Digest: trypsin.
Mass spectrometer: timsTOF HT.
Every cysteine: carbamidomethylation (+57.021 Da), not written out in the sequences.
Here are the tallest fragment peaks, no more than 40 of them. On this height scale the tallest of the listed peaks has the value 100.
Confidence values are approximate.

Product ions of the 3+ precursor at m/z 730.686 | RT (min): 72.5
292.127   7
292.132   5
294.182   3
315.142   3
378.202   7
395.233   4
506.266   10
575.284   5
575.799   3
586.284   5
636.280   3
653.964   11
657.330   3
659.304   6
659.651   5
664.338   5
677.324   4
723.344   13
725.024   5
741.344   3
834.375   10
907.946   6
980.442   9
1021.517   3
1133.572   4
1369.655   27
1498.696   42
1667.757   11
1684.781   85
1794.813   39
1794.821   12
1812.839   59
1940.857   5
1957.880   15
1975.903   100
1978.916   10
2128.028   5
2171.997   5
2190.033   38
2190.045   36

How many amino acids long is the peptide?
17 amino acid residues.

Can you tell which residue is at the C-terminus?
Lysine (K)

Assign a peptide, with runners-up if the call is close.
TLYQWEGYQAQVHEYFK
Assignment confidence: 99%

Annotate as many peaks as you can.
292.132 [internal YQ], 294.182 [y2+], 378.202 [b3+], 506.266 [b4+], 575.284 [y9++], 586.284 [y4+], 659.304 [y15+++], 723.344 [y5+], 741.344 [y12-NH3++], 834.375 [y13-NH3++], 1021.517 [y8+], 1369.655 [y11+], 1498.696 [y12+], 1667.757 [y13-NH3+], 1684.781 [y13+], 1794.821 [y14-H2O+], 1812.839 [y14+], 1957.880 [y15-H2O+], 1975.903 [y15+], 2190.033 [prec+]